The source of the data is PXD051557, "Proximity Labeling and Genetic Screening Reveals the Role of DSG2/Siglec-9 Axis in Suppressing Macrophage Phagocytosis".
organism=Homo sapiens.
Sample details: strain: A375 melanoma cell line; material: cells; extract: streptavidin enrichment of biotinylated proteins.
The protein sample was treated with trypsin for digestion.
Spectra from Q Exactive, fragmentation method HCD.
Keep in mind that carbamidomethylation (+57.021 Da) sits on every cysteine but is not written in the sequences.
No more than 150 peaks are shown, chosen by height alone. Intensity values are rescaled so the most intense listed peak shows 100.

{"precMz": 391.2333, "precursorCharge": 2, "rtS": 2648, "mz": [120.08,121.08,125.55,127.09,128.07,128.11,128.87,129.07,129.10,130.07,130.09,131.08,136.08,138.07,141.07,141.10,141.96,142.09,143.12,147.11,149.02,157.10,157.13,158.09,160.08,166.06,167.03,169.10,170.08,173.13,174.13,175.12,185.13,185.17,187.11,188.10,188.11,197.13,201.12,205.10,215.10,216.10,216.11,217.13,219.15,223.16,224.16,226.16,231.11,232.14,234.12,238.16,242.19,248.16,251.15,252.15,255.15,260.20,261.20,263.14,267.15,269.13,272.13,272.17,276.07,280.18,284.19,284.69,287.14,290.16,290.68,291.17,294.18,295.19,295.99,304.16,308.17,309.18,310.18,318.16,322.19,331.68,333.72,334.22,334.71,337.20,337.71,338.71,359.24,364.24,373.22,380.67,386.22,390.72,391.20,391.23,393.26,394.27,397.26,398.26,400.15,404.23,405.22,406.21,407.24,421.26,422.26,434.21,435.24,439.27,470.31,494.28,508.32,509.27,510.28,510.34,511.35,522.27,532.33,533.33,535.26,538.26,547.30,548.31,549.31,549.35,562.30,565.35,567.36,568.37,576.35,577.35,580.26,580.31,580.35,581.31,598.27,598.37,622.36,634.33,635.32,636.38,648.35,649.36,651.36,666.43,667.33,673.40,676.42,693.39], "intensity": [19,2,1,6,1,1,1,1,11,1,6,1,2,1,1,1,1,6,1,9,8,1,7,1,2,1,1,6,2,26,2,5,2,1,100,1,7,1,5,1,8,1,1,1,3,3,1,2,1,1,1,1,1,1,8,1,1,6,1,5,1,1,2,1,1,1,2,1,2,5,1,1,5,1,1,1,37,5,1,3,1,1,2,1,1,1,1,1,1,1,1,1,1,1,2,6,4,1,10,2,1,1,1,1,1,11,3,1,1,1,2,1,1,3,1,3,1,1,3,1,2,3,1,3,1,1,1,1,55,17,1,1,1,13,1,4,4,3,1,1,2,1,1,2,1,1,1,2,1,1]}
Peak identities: 147.11 (y1), 260.20 (y2), 397.26 (y3), 510.34 (y4), 567.36 (y5), 284.19 (y5++), 666.43 (y6), 333.72 (y6++), 215.10 (b2), 272.13 (b3), 522.27 (b5), 129.10 (y1-H2O), 130.09 (y1-NH3), 242.19 (y2-H2O), 187.11 (a2), 494.28 (a5), 391.23 (precursor++), 157.10 (internal VG), 223.16 (internal LH-CO), 251.15 (internal LH), 308.17 (internal GLH), 364.24 (internal LHI), 407.24 (internal VGLH), 421.26 (internal GLHI), 188.11 (a2 M+1), 216.11 (b2 M+1), 224.16 (internal LH-CO M+1), 252.15 (internal LH M+1), 261.20 (y2 M+1), 284.69 (y5++ M+1), 309.18 (internal GLH M+1), 310.18 (internal GLH M+2), 334.22 (y6++ M+1), 398.26 (y3 M+1), 422.26 (internal GLHI M+1), 511.35 (y4 M+1), 568.37 (y5 M+1)
Sequence: DVGLHIK
Confidence: tentative
Other candidates: DVGLHLK, tentative
These differ only by I and L, which have the same mass.
Observed mass: 780.452 Da